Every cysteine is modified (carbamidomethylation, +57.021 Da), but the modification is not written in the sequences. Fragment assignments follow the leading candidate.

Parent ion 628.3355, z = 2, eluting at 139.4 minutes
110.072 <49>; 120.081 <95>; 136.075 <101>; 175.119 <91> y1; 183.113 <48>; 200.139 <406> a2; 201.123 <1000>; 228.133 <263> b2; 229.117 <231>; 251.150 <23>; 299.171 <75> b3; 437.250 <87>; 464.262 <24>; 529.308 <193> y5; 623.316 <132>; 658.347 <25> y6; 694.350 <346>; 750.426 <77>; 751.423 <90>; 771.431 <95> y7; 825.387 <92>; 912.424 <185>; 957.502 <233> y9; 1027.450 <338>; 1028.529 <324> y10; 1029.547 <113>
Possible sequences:
1. NLAGELEPLSGR, secure
Modified residues: none; Elemental formula: C53H90N16O19; Error: -0.3 ppm; Matched intensity: 36%; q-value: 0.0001; Protein: Probable ATP-binding protein YheS (yheS, Q88RD6); Taxon: Pseudomonas putida
Probable co-eluting peptide: DIDSMAADVYR, charge 2, m/z 628.28; its peaks: b2 229.117, y3 437.250, y5 623.316, y6 694.350, y7 825.387, y8 912.424, y9 1027.450

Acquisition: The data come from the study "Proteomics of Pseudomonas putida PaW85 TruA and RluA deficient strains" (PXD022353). In terms of species, the sample is from Pseudomonas putida KT2440. Sample conditions: strain: PaW85 (KT2440 isogenic); material: whole cells; genotype: truA deletion; medium: M9 glucose + casamino acids; time: mid-log phase. Protease for the digest: trypsin. Mass spectrometer: LTQ Orbitrap XL.